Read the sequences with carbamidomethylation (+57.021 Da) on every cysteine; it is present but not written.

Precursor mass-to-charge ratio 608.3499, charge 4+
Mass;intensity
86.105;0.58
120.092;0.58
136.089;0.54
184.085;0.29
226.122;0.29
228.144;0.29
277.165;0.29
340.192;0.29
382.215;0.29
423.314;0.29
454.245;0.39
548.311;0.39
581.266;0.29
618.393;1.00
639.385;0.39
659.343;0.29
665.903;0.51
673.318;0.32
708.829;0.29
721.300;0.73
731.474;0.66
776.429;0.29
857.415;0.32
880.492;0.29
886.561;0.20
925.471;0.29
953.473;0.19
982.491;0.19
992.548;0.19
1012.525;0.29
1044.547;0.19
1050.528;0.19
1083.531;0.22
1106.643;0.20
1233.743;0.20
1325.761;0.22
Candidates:
#1 YLSAPDNLLIPQLNFLLSATVK (uncertain, 60%)
Ion assignments:
618.39: y6
731.47: y7
1233.74: y11
665.90: y12^2+
857.42: b8-NH3

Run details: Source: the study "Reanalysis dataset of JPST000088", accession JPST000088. Organism: Homo sapiens. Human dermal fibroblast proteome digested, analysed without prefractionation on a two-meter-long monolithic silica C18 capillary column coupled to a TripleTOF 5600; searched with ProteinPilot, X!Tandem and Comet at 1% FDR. The peptides come from proteins digested with trypsin. Measured on TripleTOF 5600.